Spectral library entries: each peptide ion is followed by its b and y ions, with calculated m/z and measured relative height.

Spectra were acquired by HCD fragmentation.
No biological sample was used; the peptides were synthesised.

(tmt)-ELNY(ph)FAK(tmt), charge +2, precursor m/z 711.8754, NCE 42
359.213 -- 100.0 "b1+"
376.276 -- 83.0 "y1+"
447.313 -- 28.0 "y2+"
472.297 -- 31.0 "b2+"
586.340 -- 47.0 "b3+"
594.381 -- 26.0 "y3+"
829.369 -- 19.0 "b4+"
837.411 -- 8.0 "y4+"
951.454 -- 10.0 "y5+"
976.438 -- 12.0 "b5+"
1047.475 -- 10.0 "b6+"
1064.538 -- 10.0 "y6+"

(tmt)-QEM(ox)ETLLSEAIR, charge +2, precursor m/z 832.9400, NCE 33
175.119 -- 100.0 "y1+"
358.229 -- 81.8 "b1+"
359.240 -- 72.7 "y3+"
487.271 -- 63.6 "b2+"
488.283 -- 18.2 "y4+"
575.315 -- 18.2 "y5+"
864.397 -- 9.1 "b5+"
902.531 -- 36.4 "y8+"
977.481 -- 63.6 "b6+"
1031.573 -- 18.2 "y9+"
1090.565 -- 18.2 "b7+"
1307.651 -- 9.1 "y11+"
1377.677 -- 9.1 "b10+"

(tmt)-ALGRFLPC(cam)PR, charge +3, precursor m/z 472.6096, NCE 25
175.119 -- 12.0 "y1+"
265.131 -- 22.0 "y4++"
272.172 -- 9.0 "y2+"
301.207 -- 5.0 "b1+"
314.211 -- 75.0 "b4++"
321.673 -- 3.0 "y5++"
387.745 -- 12.0 "b5++"
414.291 -- 6.0 "b2+"
432.202 -- 3.0 "y3+"
444.287 -- 38.0 "b6++"
471.313 -- 4.0 "b3+"
492.813 -- 5.0 "b7++"
529.255 -- 100.0 "y4+"
558.311 -- 7.0 "y9++"
572.829 -- 87.0 "b8++"
621.355 -- 12.0 "b9++"
642.339 -- 15.0 "y5+"
789.408 -- 39.0 "y6+"

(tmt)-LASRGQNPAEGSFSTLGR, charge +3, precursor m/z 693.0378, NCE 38
175.119 -- 88.0 "y1+"
232.140 -- 26.0 "y2+"
329.216 -- 31.0 "b4++"
343.254 -- 37.0 "b1+"
345.224 -- 19.0 "y3+"
357.727 -- 16.0 "b5++"
414.291 -- 24.0 "b2+"
421.756 -- 20.0 "b6++"
446.272 -- 17.0 "y4+"
478.777 -- 100.0 "b7++"
501.323 -- 17.0 "b3+"
527.304 -- 28.0 "b8++"
533.304 -- 28.0 "y5+"
561.283 -- 25.0 "y11++"
562.822 -- 47.0 "b9++"
627.344 -- 85.0 "b10++"
655.854 -- 33.0 "b11++"
657.424 -- 3.0 "b4+"
680.373 -- 23.0 "y6+"
699.370 -- 79.0 "b12++"
714.446 -- 13.0 "b5+"
767.405 -- 20.0 "y7+"
772.905 -- 24.0 "b13++"
788.895 -- 3.0 "y15++"
816.421 -- 32.0 "b14++"
824.426 -- 92.0 "y8+"
832.411 -- 7.0 "y16++"
842.505 -- 8.0 "b6+"
866.944 -- 24.0 "b15++"
867.930 -- 35.0 "y17++"
923.486 -- 7.0 "b16++"
951.997 -- 26.0 "b17++"
953.469 -- 65.0 "y9+"
956.547 -- 11.0 "b7+"
1024.506 -- 23.0 "y10+"
1121.559 -- 54.0 "y11+"
1124.637 -- 4.0 "b9+"
1235.601 -- 5.0 "y12+"
1253.680 -- 2.0 "b10+"
1420.682 -- 6.0 "y14+"

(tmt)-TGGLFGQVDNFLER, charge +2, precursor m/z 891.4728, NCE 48
175.119 -- 100.0 "y1+"
304.162 -- 13.0 "y2+"
331.218 -- 27.0 "b1+"
388.239 -- 24.0 "b2+"
445.261 -- 70.0 "b3+"
558.345 -- 81.0 "b4+"
564.314 -- 8.0 "y4+"
678.357 -- 45.0 "y5+"
705.413 -- 36.0 "b5+"
762.435 -- 23.0 "b6+"
793.384 -- 4.0 "y6+"
890.493 -- 24.0 "b7+"
892.452 -- 3.0 "y7+"
1077.532 -- 2.0 "y9+"
1104.589 -- 6.0 "b9+"
1218.632 -- 3.0 "b10+"
1224.601 -- 2.0 "y10+"
1451.728 -- 1.0 "y13+"

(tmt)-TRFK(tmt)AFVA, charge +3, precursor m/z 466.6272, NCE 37
189.123 -- 93.3 "y2+"
244.163 -- 66.7 "b2++"
317.697 -- 6.7 "b3++"
331.218 -- 40.0 "b1+"
336.192 -- 6.7 "y3+"
487.319 -- 53.3 "b2+"
531.845 -- 46.7 "b5++"
534.332 -- 20.0 "y7++"
605.379 -- 100.0 "b6++"
634.387 -- 33.3 "b3+"
654.913 -- 13.3 "b7++"
764.487 -- 13.3 "y5+"
911.555 -- 20.0 "y6+"

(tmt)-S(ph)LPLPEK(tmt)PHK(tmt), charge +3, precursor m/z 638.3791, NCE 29
305.697 -- 7.0 "y3++"
376.276 -- 79.0 "y1+"
397.169 -- 35.0 "b1+"
484.326 -- 45.0 "y4++"
510.253 -- 8.0 "b2+"
513.335 -- 10.0 "y2+"
597.374 -- 90.0 "y6++"
610.387 -- 76.0 "y3+"
652.375 -- 100.0 "b7++"
653.916 -- 8.0 "y7++"
702.442 -- 96.0 "y8++"
720.389 -- 13.0 "b4+"
758.984 -- 32.0 "y9++"
946.485 -- 5.0 "b6+"

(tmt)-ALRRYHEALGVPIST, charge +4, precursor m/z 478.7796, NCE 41
120.066 -- 30.0 "y1+"
207.098 -- 20.0 "y2+"
301.207 -- 2.0 "b1+"
342.877 -- 4.0 "b6+++"
385.891 -- 14.0 "b7+++"
409.570 -- 14.0 "b8+++"
447.265 -- 11.0 "b9+++"
466.272 -- 60.0 "b10+++"
499.295 -- 8.0 "b11+++"
513.812 -- 4.0 "b6++"
531.646 -- 1.0 "b12+++"
578.333 -- 11.0 "b7++"
613.851 -- 11.0 "b8++"
670.393 -- 11.0 "b9++"
686.408 -- 1.0 "y7+"
698.904 -- 100.0 "b10++"
748.438 -- 12.0 "b11++"

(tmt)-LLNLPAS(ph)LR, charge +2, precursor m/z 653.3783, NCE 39
175.119 -- 66.0 "y1+"
288.203 -- 35.0 "y2+"
343.254 -- 72.0 "b1+"
456.338 -- 33.0 "b2+"
570.381 -- 100.0 "b3+"
683.465 -- 74.0 "b4+"
780.518 -- 3.0 "b5+"
851.555 -- 5.0 "b6+"

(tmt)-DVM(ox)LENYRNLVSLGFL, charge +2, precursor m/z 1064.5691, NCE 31
132.102 -- 2.0 "y1+"
279.170 -- 16.0 "y2+"
336.192 -- 7.0 "y3+"
345.197 -- 78.0 "b1+"
444.266 -- 38.0 "b2+"
449.276 -- 7.0 "y4+"
536.308 -- 13.0 "y5+"
591.301 -- 21.0 "b3+"
633.821 -- 10.0 "b8++"
635.376 -- 6.0 "y6+"
690.843 -- 10.0 "b9++"
704.385 -- 10.0 "b4+"
747.385 -- 19.0 "b10++"
769.422 -- 23.0 "y13++"
796.919 -- 59.0 "b11++"
833.428 -- 28.0 "b5+"
840.435 -- 53.0 "b12++"
896.977 -- 66.0 "b13++"
925.488 -- 89.0 "b14++"
947.471 -- 13.0 "b6+"
999.022 -- 100.0 "b15++"
1018.604 -- 16.0 "y9+"
1110.534 -- 8.0 "b7+"
1181.668 -- 16.0 "y10+"
1266.635 -- 5.0 "b8+"
1295.711 -- 39.0 "y11+"
1424.753 -- 21.0 "y12+"
1493.762 -- 5.0 "b10+"
1537.837 -- 16.0 "y13+"
1592.830 -- 16.0 "b11+"
1679.862 -- 4.0 "b12+"
1684.873 -- 11.0 "y14+"
1783.941 -- 8.0 "y15+"

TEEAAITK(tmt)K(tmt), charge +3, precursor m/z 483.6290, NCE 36
231.098 -- 49.0 "b2+"
360.140 -- 13.0 "b3+"
367.270 -- 12.0 "y2++"
376.276 -- 21.0 "y1+"
417.794 -- 64.0 "y3++"
431.177 -- 3.0 "b4+"
474.336 -- 58.0 "y4++"
502.214 -- 2.0 "b5+"
509.855 -- 71.0 "y5++"
545.373 -- 78.0 "y6++"
609.895 -- 100.0 "y7++"
674.416 -- 5.0 "y8++"
733.534 -- 2.0 "y2+"
834.581 -- 6.0 "y3+"
947.665 -- 2.0 "y4+"

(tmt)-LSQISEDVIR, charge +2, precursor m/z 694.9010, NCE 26
175.119 -- 48.0 "y1+"
288.203 -- 6.0 "y2+"
343.254 -- 41.0 "b1+"
387.271 -- 100.0 "y3+"
430.286 -- 14.0 "b2+"
502.298 -- 25.0 "y4+"
558.345 -- 13.0 "b3+"
671.429 -- 22.0 "b4+"
718.373 -- 11.0 "y6+"
758.461 -- 8.0 "b5+"
831.457 -- 9.0 "y7+"
887.504 -- 20.0 "b6+"
959.516 -- 7.0 "y8+"
1002.531 -- 100.0 "b7+"
1046.548 -- 41.0 "y9+"
1101.599 -- 34.0 "b8+"
1214.683 -- 22.0 "b9+"